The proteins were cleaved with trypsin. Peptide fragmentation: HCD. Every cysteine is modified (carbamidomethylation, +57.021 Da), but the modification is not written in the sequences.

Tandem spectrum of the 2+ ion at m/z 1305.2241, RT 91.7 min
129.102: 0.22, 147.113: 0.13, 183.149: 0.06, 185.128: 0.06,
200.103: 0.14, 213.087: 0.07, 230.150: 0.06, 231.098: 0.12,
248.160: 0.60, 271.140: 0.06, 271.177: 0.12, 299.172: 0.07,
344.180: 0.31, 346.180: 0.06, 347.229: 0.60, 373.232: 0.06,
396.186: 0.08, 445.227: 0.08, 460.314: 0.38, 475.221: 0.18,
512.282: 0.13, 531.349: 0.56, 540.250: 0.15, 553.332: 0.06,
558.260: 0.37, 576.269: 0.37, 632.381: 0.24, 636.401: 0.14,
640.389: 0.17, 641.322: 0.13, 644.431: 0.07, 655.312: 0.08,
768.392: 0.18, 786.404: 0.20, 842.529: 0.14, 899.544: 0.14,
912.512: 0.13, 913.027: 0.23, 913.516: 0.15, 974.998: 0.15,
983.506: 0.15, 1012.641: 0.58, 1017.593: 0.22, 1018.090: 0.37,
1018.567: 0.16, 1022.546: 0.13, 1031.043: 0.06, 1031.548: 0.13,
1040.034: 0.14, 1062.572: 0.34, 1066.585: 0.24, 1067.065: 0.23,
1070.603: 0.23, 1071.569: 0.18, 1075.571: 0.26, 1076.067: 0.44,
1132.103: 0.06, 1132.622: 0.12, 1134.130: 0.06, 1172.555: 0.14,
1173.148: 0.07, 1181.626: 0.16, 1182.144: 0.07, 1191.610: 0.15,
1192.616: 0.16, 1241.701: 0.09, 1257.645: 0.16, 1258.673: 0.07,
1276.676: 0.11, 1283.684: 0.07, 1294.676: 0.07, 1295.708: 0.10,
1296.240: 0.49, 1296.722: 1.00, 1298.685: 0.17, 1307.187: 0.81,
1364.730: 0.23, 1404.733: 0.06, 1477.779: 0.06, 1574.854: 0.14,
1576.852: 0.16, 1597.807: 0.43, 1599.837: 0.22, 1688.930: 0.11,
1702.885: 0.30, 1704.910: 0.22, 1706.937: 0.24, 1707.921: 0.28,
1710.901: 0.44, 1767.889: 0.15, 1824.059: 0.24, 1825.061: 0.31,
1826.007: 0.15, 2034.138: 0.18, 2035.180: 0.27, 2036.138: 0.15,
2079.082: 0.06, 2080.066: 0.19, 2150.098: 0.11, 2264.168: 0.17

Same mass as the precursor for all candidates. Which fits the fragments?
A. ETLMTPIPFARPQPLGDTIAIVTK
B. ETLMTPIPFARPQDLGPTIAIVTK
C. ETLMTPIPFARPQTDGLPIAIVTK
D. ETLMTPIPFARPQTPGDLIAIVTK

Answer: B

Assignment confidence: 95%
Marked peaks:
- 129.10: y1-H2O
- 147.11: y1
- 185.13: internal IA
- 213.09: b2-H2O
- 230.15: y2-H2O
- 231.10: b2
- 248.16: y2
- 344.18: b3
- 346.18: internal TLM
- 347.23: y3
- 460.31: y4
- 475.22: b4
- 531.35: y5
- 558.26: b5-H2O
- 576.27: b5
- 644.43: y6
- 655.31: b6-H2O
- 768.39: b7-H2O
- 786.40: b7
- 842.53: y8
- 899.54: y9
- 912.51: y17 2+
- 975.00: b18-NH3 2+
- 983.51: b18 2+
- 1012.64: y10
- 1017.59: y19 2+
- 1018.09: y19 2+ 13C
- 1031.04: b19-H2O 2+
- 1031.55: b19-NH3 2+
- 1040.03: b19 2+
- 1066.59: b20-H2O 2+
- 1067.07: b20-NH3 2+
- 1075.57: b20 2+
- 1076.07: b20 2+ 13C
- 1132.10: b21 2+
- 1173.15: b22-NH3 2+
- 1181.63: b22 2+
- 1257.65: b11
- 1296.24: parent-H2O 2+
- 1296.72: parent-NH3 2+
- 1597.81: b14
- 1710.90: b15
- 1767.89: b16
- 1824.06: y17
- 1825.06: y17 13C
- 2034.14: y19
- 2079.08: b19
- 2150.10: b20